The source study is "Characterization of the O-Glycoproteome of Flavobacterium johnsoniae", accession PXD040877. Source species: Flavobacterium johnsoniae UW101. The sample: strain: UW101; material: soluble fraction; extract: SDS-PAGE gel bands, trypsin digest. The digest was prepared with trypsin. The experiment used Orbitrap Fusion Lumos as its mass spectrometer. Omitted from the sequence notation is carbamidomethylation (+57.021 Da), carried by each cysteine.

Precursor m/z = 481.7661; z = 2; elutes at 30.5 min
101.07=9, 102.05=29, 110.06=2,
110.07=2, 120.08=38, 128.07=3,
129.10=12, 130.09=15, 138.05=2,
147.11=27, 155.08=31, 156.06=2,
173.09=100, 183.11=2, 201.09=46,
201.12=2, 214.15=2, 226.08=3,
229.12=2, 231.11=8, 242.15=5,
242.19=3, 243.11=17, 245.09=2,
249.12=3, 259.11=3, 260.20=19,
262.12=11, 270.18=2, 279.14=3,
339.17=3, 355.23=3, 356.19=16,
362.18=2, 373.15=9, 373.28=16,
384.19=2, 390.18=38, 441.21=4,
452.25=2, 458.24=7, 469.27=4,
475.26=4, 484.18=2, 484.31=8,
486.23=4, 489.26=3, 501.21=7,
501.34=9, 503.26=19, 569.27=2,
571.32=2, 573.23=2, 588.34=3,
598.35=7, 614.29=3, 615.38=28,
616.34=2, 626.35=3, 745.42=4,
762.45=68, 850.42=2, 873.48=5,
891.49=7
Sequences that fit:
#1 AEFNQLLK, near certain
Modifications: none
Formula: C44H71N11O13
Calculated mass: 961.5233 Da
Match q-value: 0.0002
Neutral mass: 961.518 Da
Assigned peaks:
101.07: imm. Q
102.05: imm. E
120.08: imm. F
129.10: y1-H2O
130.09: y1-NH3
147.11: y1
173.09: a2
201.09: b2
214.15: int. QL-CO
242.15: int. QL
242.19: y2-H2O
243.11: int. NQ
260.20: y2
262.12: int. FN
355.23: int. QLL
356.19: int. NQL
373.28: y3
390.18: int. FNQ
469.27: int. NQLL
484.31: y4-NH3
501.34: y4
503.26: int. FNQL
573.23: b5-NH3
598.35: y5-NH3
615.38: y5
745.42: y6-NH3
762.45: y6
873.48: y7-H2O
891.49: y7